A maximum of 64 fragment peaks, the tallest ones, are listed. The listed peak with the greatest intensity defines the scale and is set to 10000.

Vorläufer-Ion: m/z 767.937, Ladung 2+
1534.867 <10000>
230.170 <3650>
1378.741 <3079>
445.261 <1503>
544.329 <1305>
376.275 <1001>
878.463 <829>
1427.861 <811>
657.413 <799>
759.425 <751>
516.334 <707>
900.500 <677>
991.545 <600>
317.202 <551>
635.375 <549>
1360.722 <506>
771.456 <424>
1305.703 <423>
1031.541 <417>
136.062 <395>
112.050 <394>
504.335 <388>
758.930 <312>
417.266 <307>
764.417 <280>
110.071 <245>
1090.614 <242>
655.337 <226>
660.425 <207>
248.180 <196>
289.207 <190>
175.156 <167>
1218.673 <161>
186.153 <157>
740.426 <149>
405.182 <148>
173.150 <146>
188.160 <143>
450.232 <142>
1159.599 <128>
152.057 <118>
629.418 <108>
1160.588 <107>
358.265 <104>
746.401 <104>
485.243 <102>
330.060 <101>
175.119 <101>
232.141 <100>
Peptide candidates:
  (tmt)-SQVINEMQK(tmt) (confidence 0.99)
Matched intensity: 76%
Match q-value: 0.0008
Protein: Autophagy protein 5 (ATG5, Q9H1Y0)
Organism: Homo sapiens
Order taken from the database: none
Assignments:
1534.867	parent
230.170	whole tag
445.261	b2
544.329	b3
376.275	y1
878.463	y5
657.413	b4
759.425	parent-NH3++
516.334	a3
900.500	b6
991.545	y6
317.202	b1
635.375	y3
771.456	b5
1031.541	b7
504.335	y2
758.930	parent-H2O++
417.266	a2
764.417	y4
1090.614	y7
289.207	a1
1218.673	y8
1159.599	b8
629.418	a4
358.265	y1-H2O
746.401	y4-H2O

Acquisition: Species: Homo sapiens. Sample conditions: material: esophageal biopsy; multiplexed: Barrett's esophagus, paired adjacent normal and non-Barrett's control biopsies. The proteins underwent trypsin digestion. Instrument | Q Exactive HF-X. Multiply charged fragments may be listed at their singly charged m/z, since the data were charge-deconvoluted.